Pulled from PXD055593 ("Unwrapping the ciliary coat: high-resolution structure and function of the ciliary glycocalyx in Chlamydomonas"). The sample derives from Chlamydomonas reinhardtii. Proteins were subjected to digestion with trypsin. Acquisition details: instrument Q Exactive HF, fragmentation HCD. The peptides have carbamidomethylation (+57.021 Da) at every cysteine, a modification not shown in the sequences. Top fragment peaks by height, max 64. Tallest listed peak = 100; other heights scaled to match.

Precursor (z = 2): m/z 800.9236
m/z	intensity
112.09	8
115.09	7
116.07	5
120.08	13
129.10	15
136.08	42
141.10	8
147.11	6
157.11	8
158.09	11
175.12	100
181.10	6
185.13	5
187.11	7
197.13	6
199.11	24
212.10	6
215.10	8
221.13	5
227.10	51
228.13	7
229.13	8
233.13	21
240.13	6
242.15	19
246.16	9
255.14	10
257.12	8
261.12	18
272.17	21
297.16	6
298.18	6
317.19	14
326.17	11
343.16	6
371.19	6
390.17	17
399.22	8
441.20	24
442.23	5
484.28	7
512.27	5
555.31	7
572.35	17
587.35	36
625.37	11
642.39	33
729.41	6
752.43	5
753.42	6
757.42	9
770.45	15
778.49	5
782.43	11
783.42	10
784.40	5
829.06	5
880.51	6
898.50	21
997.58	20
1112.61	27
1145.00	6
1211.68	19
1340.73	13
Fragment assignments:
ion	m/z
imm. R-NH3	112.09
imm. Y	136.08
y1-H2O	157.11
y1-NH3	158.09
y1	175.12
int SV	187.11
int PE-CO	199.11
int VD	215.10
int PE	227.10
int VQ	228.13
y2-NH3	229.13
a2	233.13
y2	246.16
int QQ	257.12
b2	261.12
int PLS	298.18
int PEV	326.17
int DVQ	343.16
b3	390.17
int PEVD	441.20
y6-NH3	625.37
y6	642.39
y7-H2O	752.43
y7-NH3	753.42
y7	770.45
y8-H2O	880.51
y8	898.50
y9	997.58
y10	1112.61
y11	1211.68
y12	1340.73
Ranking: {"YPEVDVQQPLSVAR": "99%"}
Modified residues: none
Elemental formula: C71H113N19O23
Calculated monoisotopic mass: 1599.8257 Da
Error: +4.4 ppm
Backbone bonds with an ion: 9 of 13
Protein: Uncharacterized protein (CHLRE_05g243801v5, A0A2K3DSB2)
Protein positions: 1759-1772
Protein's organism: Chlamydomonas reinhardtii
Order not shown by the fragments: Y1-P2, P9-V12